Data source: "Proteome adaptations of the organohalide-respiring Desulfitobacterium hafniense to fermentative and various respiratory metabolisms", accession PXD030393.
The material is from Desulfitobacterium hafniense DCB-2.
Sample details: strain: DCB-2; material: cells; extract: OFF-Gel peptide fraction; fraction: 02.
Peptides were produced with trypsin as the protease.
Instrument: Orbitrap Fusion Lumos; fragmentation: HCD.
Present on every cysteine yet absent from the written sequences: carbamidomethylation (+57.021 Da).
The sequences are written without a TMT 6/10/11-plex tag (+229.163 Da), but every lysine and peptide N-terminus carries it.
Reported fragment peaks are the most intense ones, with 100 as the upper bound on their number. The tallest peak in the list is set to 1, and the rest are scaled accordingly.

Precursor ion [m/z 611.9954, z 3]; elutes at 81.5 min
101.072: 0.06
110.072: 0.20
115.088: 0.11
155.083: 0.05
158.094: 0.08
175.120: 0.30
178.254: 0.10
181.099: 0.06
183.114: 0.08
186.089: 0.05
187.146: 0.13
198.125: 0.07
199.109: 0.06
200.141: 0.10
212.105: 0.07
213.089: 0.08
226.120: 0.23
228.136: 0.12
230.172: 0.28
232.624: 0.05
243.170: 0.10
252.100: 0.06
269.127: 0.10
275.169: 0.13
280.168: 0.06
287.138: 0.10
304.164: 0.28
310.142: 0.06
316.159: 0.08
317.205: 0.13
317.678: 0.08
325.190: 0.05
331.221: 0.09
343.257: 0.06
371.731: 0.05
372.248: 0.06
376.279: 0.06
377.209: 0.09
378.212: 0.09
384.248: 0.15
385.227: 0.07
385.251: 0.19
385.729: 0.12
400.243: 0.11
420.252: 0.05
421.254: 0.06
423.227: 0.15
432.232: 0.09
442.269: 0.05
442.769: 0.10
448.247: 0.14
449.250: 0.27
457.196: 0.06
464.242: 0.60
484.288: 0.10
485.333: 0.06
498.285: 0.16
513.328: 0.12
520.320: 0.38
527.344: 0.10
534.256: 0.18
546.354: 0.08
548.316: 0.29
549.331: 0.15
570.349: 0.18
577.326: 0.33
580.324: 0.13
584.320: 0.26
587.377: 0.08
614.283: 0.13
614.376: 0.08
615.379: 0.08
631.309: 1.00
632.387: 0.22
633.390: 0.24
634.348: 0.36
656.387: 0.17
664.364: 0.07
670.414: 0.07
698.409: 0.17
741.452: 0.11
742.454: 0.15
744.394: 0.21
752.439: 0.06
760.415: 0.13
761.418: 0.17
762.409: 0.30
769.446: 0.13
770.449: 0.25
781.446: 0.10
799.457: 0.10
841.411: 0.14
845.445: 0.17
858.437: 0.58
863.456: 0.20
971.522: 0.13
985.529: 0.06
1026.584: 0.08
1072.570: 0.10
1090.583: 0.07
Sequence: SM(ox)IGQTLNLPTEER
Certainty: 99%
Other candidates: none found
Modifications: oxidation on M2
Formula: C74[13C]4H133N20[15N]O27S
Bonds covered: 12 of 13
Source protein: Dihydropteroate synthase (Dhaf_0151, B8FZD6)
Fragment annotation: 101.072 -> imm(Q), 158.094 -> y(1)-NH3, 175.120 -> y(1), 230.172 -> intact tag, 287.138 -> y(2)-NH3, 304.164 -> y(2), 316.159 -> y(5) 2+, 317.205 -> b(1), 325.190 -> NLP internal, 400.243 -> b(2)-CH4SO, 442.269 -> TLNL internal, 457.196 -> PTEE internal, 464.242 -> b(2), 513.328 -> b(3)-CH4SO, 534.256 -> y(4), 549.331 -> a(3), 570.349 -> b(4)-CH4SO, 577.326 -> b(3), 614.283 -> y(5)-NH3, 631.309 -> y(5), 634.348 -> b(4), 698.409 -> b(5)-CH4SO, 744.394 -> y(6), 762.409 -> b(5), 799.457 -> b(6)-CH4SO, 841.411 -> y(7)-NH3, 845.445 -> b(6)-H2O, 858.437 -> y(7), 863.456 -> b(6), 971.522 -> y(8), 1026.584 -> b(8)-CH4SO, 1072.570 -> y(9), 1090.583 -> b(8)